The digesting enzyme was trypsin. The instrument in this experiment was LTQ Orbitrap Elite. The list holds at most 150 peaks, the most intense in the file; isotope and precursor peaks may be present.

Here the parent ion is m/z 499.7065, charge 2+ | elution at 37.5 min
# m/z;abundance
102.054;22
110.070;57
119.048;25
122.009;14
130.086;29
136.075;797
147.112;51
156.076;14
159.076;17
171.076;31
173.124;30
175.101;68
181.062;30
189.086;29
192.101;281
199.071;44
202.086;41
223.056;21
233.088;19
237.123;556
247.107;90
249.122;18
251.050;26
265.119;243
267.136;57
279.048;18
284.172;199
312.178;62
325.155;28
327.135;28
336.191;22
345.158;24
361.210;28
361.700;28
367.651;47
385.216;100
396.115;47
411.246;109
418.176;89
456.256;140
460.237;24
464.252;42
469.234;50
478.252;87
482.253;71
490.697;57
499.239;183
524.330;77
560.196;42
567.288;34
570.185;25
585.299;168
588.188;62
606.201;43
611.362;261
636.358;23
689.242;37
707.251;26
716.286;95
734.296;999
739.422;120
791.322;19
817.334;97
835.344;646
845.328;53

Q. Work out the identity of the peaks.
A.
y1 +K	147.112
y2 +H	284.172
y3 +T	385.216
y4 +A	456.256
y5 +E	585.299
y6 +C[Methylthio]	734.296
y6++	367.651
y7 +T	835.344
y7++	418.176
b2 +YT	265.119
y1-NH3	130.086
y5-H2O	567.288
y6-H2O	716.286
y7-H2O	817.334
b2-H2O	247.107
a2	237.123
p-H2O++	490.697
internal TC[Methylthio]-CO	223.056
internal TC[Methylthio]	251.050
internal C[Methylthio]E	279.048
imm. E	102.054
imm. H	110.070
imm. Y	136.075

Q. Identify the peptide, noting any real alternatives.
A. YTC[Methylthio]EATHK (very high, 99%)

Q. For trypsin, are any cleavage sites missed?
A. Count: 0.